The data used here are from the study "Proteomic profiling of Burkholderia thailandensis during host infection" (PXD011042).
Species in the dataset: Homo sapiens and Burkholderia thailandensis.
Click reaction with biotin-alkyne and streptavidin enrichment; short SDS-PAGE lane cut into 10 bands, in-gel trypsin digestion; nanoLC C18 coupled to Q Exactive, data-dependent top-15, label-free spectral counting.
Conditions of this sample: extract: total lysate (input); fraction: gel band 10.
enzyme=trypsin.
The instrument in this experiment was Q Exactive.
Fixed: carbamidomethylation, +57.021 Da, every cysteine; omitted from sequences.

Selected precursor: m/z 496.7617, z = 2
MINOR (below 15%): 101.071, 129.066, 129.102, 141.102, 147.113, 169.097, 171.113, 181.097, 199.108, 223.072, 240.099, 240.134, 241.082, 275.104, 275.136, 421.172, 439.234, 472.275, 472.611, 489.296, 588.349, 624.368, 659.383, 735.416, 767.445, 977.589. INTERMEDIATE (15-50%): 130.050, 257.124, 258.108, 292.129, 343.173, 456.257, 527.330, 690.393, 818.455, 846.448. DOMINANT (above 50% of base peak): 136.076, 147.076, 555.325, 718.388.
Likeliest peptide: RADLVYQQ (confidence 99%)
Modifications: none; Molecular formula: C43H69N13O14; Monoisotopic mass: 991.5087 Da; Intensity explained: 80%; Bond coverage: 5 of 7; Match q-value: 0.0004
Ion assignments:
147.076  y1
275.136  y2
343.173  b3
456.257  b4
555.325  b5
718.388  b6
846.448  b7
129.066  y1-H2O
130.050  y1-NH3
257.124  y2-H2O
258.108  y2-NH3
421.172  y3-NH3
439.234  b4-NH3
527.330  a5
690.393  a6
818.455  a7
292.129  int. YQ
101.071  imm Q
136.076  imm Y